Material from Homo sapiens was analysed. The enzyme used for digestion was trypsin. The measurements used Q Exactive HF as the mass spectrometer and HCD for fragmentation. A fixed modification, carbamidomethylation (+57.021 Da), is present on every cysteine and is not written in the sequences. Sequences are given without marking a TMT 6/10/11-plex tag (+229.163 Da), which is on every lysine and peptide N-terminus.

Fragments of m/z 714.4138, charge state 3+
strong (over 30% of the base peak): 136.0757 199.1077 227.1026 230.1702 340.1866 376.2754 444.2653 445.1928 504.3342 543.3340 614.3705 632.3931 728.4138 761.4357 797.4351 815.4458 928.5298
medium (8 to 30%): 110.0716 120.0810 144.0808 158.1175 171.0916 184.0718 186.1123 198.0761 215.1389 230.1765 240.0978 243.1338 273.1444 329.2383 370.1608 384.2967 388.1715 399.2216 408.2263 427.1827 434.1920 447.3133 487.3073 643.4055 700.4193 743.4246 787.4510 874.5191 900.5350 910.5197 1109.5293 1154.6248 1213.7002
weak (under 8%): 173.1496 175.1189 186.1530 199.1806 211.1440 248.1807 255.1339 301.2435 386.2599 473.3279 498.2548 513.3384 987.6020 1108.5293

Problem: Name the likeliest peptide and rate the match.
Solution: VDVANSLPELLEQQK (firm, 99%)

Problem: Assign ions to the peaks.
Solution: y1 at 376.28, y2 at 504.33, y3 at 632.39, y4 at 761.44, y5 at 874.52, y6 at 987.60, y8 at 1213.70, b1 at 329.24, b2 at 444.27, b3 at 543.33, b4 at 614.37, b5 at 728.41, b6 at 815.45, b7 at 928.53, b9 at 1154.62, y2-NH3 at 487.31, y4-H2O at 743.42, b6-H2O at 797.44, b7-H2O at 910.52, a1 at 301.24, a5 at 700.42, a6 at 787.45, a7 at 900.54, PE-CO internal at 199.11, LP internal at 211.14, EL-CO internal at 215.14, PE internal at 227.10, EL internal at 243.13, LPE internal at 340.19, tag ion at 230.17

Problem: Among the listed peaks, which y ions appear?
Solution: y1, y2, y3, y4, y5, y6 and y8.

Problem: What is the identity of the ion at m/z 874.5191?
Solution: The m/z 874.5191 peak is y5, meaning the last 5 residues (LEQQK), charge 1+.